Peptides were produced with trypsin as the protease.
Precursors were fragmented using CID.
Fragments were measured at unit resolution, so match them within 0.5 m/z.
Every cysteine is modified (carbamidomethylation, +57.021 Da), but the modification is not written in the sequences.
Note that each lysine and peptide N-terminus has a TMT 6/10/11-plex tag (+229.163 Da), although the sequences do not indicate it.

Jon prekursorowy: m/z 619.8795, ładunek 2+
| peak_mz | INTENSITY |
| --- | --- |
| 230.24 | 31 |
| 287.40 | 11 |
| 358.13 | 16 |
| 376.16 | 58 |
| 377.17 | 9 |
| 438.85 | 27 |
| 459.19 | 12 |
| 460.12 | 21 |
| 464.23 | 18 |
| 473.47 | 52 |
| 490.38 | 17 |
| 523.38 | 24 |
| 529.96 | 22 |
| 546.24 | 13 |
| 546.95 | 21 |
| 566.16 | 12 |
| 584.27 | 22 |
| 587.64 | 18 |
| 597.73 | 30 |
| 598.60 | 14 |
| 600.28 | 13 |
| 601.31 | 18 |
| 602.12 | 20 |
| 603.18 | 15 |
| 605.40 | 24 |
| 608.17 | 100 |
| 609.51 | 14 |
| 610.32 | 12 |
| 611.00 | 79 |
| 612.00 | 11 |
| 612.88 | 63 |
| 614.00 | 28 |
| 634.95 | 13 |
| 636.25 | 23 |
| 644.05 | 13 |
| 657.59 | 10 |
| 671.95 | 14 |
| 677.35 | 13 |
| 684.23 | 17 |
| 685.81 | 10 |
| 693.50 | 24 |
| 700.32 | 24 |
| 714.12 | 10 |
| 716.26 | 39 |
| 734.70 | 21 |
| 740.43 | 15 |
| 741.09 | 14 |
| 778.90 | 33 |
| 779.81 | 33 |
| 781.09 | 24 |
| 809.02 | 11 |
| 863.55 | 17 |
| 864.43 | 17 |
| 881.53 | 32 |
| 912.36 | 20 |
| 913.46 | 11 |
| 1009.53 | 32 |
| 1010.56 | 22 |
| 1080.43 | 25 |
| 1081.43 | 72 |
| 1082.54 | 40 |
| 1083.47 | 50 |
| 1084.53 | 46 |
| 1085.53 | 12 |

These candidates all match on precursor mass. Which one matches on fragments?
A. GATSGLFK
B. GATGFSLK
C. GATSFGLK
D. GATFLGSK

GATSGLFK, option A. Matching the b and y ions to the spectrum gives 12 for A, 6 for B, 8 for C and 6 for D.

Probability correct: 99%
Identified fragments: 358.13: b2; 376.16: y1; 377.17: y1 iso1; 459.19: b3; 523.38: y2; 546.24: b4; 611.00: prec-H2O²⁺; 636.25: y3; 693.50: y4; 716.26: b6; 863.55: b7 or y6-H2O; 881.53: y6